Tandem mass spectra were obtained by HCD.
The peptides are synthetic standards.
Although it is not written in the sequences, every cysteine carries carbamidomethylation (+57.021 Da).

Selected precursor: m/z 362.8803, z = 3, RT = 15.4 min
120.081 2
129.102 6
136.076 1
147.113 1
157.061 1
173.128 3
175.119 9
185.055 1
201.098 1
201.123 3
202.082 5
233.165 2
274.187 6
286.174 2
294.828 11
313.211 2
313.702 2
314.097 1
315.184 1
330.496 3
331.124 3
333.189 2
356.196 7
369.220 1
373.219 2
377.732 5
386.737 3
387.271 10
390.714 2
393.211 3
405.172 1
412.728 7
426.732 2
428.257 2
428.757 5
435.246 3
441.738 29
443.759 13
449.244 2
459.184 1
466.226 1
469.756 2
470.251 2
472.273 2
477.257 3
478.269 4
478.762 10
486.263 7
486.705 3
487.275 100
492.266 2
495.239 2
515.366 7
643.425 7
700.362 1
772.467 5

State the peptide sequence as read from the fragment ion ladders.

For the precursor at m/z 362.8803 in charge state 3+, the neutral mass is 1085.619 Da.

y series, read from the C-terminus, beginning at water plus a proton (19.018):
y1 175.119: +156.101 = R
y2 274.187: +99.068 = V
y3 387.271: +113.084 = L/I
y4 515.366: +128.095 = K
y5 643.425: +128.059 = Q
y6 772.467: +129.042 = E
From the last y ion to the intact peptide (MH+): 314.16 = a gap that fits K + W (order open)

Beginning at a proton (1.007), read the b ions from the N-terminus:
b2 201.123: +200.116 = a gap that fits L/I + S, or T + V (order open)
b? 700.362: +499.239 = a gap that this step does not resolve
Interval from the last b ion to the full peptide (MH+ less H2O): 368.25 = a gap that this step does not resolve

The complement of y 772.467 lies 114.04 from b 201.123: N

These singly charged ions give only part of the sequence: [200.116 Da]NEQKLVR. Any L could be I.

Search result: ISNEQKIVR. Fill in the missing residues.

The gap of 200.116 is IS, calculated 200.116.
Calculated mass 1085.619 Da; observed 1085.619 Da.

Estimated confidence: very strong
Peak identities: 173.128 a2; 175.119 y1; 201.123 b2; 202.082 internal SN; 274.187 y2; 313.702 y5-NH3 2+; 331.124 internal SNE; 377.732 y6-H2O 2+; 386.737 y6 2+; 387.271 y3; 435.246 y7-NH3 2+; 443.759 y7 2+; 459.184 internal SNEQ; 478.269 y8-H2O 2+; 478.762 y8-NH3 2+; 487.275 y8 2+; 515.366 y4; 643.425 y5; 700.362 b6; 772.467 y6